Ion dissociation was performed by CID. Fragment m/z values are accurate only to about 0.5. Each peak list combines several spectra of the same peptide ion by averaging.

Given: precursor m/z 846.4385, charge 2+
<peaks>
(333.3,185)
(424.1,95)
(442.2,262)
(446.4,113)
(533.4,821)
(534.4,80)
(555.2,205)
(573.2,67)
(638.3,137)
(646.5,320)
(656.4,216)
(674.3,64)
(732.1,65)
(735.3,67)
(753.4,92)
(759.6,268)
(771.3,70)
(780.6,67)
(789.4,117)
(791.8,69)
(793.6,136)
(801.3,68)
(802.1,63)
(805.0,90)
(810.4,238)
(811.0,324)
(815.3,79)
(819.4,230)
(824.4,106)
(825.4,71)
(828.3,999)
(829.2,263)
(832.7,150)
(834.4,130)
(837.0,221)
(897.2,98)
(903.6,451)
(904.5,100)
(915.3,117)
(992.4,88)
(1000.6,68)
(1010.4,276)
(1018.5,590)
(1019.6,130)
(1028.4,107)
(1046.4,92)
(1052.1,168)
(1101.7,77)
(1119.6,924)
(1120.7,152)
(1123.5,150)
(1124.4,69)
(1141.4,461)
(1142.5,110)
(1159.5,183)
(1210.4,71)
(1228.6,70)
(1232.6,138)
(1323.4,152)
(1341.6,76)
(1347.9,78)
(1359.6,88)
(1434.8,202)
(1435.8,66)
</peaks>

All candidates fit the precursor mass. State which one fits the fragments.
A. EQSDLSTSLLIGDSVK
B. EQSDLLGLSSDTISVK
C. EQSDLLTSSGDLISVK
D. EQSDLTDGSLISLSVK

EQSDLTDGSLISLSVK, listed as D. Matched b and y fragment ions: 8 for A, 9 for B, 10 for C and 18 for D.

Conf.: 0.99
Ion assignments: 828.3 -> b8-H2O | 1119.6 -> y11 | 533.4 -> y5 | 1018.5 -> y10 | 903.6 -> y9 | 646.5 -> y6 | 759.6 -> y7 | 829.2 -> b8-H2O M+1 | 442.2 -> b4-H2O | 656.4 -> b6-H2O | 555.2 -> b5-H2O | 1434.8 -> y14 | 333.3 -> y3 | 1159.5 -> b11 | 1120.7 -> y11 M+1 | 1019.6 -> y10 M+1 | 789.4 -> b7 | 446.4 -> y4 | 1028.4 -> b10-H2O | 904.5 -> y9 M+1 | 424.1 -> y8++ | 1046.4 -> b10 | 1359.6 -> b13 | 534.4 -> y5 M+1 | 1347.9 -> y13 | 1101.7 -> y11-H2O | 1341.6 -> b13-H2O | 1228.6 -> b12-H2O | 771.3 -> b7-H2O | 1000.6 -> y10-H2O | 573.2 -> b5 | 1435.8 -> y14 M+1 | 674.3 -> b6